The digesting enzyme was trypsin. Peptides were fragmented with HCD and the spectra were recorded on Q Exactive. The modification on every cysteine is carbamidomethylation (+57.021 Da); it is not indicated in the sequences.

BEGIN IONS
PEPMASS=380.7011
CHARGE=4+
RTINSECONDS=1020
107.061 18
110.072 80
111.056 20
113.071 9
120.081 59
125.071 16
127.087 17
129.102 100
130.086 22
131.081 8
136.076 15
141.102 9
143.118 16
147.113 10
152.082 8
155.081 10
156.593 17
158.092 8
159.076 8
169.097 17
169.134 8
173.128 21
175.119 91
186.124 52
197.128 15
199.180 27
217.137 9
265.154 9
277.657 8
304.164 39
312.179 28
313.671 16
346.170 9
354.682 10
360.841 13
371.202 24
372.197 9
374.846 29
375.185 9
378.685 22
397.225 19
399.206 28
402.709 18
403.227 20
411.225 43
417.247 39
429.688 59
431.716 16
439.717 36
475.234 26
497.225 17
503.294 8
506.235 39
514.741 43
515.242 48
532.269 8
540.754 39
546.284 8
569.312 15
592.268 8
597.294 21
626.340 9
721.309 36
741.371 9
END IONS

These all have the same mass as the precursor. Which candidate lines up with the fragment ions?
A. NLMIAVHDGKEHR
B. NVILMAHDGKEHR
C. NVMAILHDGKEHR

Select B (NVILMAHDGKEHR). b and y ions with a match: 8 for A, 12 for B and 8 for C.

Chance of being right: 0.99
Marked peaks: 110.072 -> immonium H; 156.593 -> y2^2+; 158.092 -> y1-NH3; 175.119 -> y1; 186.124 -> a2; 312.179 -> y2; 313.671 -> y5^2+; 360.841 -> y9^3+; 439.717 -> y7^2+; 475.234 -> y8^2+; 540.754 -> y9^2+; 569.312 -> y4; 597.294 -> y10^2+; 626.340 -> y5; 741.371 -> y6